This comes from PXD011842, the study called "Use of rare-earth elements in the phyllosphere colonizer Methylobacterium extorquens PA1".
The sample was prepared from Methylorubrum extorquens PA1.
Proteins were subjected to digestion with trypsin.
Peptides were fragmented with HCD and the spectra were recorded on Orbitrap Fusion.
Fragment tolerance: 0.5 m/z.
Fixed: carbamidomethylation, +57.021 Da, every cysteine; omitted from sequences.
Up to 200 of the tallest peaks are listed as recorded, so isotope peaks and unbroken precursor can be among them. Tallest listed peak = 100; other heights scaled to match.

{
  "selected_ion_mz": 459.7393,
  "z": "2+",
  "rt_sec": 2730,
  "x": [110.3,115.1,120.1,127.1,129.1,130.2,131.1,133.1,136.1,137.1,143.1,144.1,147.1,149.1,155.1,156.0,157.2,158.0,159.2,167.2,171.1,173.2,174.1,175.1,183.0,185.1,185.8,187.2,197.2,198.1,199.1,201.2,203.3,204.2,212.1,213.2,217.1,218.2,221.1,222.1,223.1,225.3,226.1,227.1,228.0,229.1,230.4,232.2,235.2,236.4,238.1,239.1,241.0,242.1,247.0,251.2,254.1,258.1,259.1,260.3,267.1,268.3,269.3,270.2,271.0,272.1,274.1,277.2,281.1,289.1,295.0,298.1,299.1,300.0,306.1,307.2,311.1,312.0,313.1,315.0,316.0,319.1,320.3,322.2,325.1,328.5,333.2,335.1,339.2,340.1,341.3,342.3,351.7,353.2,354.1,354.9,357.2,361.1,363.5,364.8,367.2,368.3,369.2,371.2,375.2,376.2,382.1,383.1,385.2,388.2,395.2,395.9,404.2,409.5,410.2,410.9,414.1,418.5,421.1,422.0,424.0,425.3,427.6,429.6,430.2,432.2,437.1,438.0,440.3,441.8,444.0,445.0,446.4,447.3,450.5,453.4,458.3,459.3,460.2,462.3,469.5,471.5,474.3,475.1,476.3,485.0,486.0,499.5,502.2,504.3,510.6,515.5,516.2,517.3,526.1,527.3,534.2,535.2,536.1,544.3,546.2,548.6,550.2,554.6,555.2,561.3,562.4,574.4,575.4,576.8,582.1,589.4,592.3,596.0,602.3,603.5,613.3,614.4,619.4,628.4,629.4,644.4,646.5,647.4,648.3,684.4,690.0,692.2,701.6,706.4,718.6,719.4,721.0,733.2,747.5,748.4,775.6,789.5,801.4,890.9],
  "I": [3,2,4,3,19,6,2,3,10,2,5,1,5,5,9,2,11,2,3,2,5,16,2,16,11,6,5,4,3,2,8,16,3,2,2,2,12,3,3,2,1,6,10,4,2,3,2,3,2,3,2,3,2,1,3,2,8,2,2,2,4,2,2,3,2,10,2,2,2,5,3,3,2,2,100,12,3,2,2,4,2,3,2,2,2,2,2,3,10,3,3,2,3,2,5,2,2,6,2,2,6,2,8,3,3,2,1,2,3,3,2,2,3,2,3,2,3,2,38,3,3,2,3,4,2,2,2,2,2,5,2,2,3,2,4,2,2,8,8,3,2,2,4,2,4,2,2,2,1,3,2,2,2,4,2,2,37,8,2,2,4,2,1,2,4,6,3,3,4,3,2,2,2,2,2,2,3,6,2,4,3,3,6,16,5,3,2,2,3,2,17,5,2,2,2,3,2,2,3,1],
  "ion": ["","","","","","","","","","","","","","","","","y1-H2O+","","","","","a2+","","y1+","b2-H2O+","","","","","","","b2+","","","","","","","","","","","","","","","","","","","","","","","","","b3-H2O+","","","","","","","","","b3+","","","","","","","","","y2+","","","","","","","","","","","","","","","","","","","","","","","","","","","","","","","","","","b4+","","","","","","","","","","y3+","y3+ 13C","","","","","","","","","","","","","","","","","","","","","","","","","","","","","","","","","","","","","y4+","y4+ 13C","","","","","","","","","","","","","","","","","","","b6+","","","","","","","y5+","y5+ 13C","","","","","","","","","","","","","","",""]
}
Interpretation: EAALIDMR
How sure: 0.99
Mods: none; Formula: C38H67N11O13S; Monoisotopic mass: 917.4641 Da; Mass error: -0.0 ppm; Matched intensity: 34%; Bond coverage: 6 of 7; Measured neutral mass: 917.464 Da